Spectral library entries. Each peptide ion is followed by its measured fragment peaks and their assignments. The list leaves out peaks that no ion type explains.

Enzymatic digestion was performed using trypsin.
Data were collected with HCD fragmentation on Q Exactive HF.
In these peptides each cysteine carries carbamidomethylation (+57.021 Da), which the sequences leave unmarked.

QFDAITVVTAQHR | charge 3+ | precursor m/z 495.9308
110.072 5 immonium H
120.081 42 immonium F
173.128 27 internal-TV-CO
175.120 21 y1
201.124 21 internal-TV
248.139 6 a2
259.108 17 b2-NH3
312.177 7 y2
356.199 7 y6++
374.135 26 b3-NH3
440.235 19 y3
444.186 7 b4-H2O
445.172 6 b4-NH3
456.256 6 y8++
511.272 26 y4
557.271 7 b5-H2O
612.320 100 y5
658.321 9 b6-H2O
711.388 68 y6
757.387 6 b7-H2O
810.460 17 y7
Reliability: secure, 99%

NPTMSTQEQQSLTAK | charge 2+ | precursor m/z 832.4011
147.113 30 y1
184.107 18 a2
212.103 100 b2
218.150 15 y2
295.139 69 b3-H2O
313.150 23 b3
319.197 60 y3
426.184 14 b4-H2O
513.209 16 b5-H2O
1133.579 23 y10
1220.614 95 y11
1351.651 32 y12
Reliability: secure, 99%